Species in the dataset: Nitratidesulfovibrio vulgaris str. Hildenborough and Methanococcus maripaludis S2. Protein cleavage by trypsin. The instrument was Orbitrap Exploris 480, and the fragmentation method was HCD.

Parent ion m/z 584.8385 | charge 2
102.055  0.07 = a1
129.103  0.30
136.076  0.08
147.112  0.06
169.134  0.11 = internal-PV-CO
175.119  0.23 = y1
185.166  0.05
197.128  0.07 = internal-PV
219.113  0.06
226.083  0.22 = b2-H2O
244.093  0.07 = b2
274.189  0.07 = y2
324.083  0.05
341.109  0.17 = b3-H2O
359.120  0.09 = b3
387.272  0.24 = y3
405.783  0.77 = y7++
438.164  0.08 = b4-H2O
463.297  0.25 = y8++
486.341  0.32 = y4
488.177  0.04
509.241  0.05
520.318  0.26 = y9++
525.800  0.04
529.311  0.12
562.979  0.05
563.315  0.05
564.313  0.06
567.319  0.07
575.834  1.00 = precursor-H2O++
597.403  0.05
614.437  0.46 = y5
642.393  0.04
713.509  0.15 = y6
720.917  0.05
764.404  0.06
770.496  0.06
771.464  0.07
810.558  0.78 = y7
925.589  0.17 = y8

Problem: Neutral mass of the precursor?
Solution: Mass (neutral) 1167.662 Da, computed as (m/z − 1.00728) × 2.

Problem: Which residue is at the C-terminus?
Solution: The residue is arginine (R).

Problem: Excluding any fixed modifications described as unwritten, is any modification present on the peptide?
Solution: Modifications to report: none.

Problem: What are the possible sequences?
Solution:
- ENDPVKVLVR (high, 99%)

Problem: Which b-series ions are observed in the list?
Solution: b2 and b3.

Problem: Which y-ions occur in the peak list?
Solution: y1, y2, y3, y4, y5, y6, y7, y8 and y9.